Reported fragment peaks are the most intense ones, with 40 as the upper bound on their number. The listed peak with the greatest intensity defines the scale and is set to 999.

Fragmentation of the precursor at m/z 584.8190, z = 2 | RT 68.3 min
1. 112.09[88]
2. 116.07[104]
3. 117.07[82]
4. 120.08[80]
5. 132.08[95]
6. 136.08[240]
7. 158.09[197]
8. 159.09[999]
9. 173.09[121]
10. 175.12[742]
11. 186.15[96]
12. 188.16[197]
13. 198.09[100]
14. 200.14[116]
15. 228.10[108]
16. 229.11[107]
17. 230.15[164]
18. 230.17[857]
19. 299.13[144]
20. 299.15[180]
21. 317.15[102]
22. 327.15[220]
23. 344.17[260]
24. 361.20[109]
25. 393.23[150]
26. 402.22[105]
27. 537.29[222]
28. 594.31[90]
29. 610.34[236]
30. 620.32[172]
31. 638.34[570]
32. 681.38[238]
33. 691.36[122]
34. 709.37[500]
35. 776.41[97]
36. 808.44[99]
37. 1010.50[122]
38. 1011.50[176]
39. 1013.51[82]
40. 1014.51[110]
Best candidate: (tmt)-YGSTAVWR
Probability correct: 99%
PTMs: a TMT 6/10/11-plex tag on the N-terminus | Chemical formula: C51[13C]4H82N13[15N]O14 | Theoretical neutral mass: 1167.6239 Da | Source protein: Serine/threonine-protein phosphatase 4 catalytic subunit (Pp4-19C, O76932) | Position in protein: 134-141 | Stretches of unproven order: G2-S3
Labelled peaks: 112.09 is imm(R-NH3), 136.08 is imm(Y), 158.09 is y1-NH3, 159.09 is imm(W), 173.09 is int(TA), 175.12 is y1, 230.17 is cleaved tag, 317.15 is int(GSTA), 344.17 is y2-NH3, 361.20 is y2, 393.23 is b1, 537.29 is b3, 610.34 is a4, 620.32 is b4-H2O, 638.34 is b4, 681.38 is a5, 691.36 is b5-H2O, 709.37 is b5, 776.41 is y7, 808.44 is b6

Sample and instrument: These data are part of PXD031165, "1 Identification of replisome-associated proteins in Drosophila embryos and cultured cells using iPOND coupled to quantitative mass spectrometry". The biological material was derived from Drosophila melanogaster. Conditions of this sample: material: whole embryos; time: 3-5 h after egg laying (post-MZT); extract: iPOND streptavidin pull-down of EdU-labelled nascent chromatin; multiplexed conditions: EdU pulse and thymidine chase replicates. Proteolysis was carried out with trypsin. How were the ions fragmented? By HCD.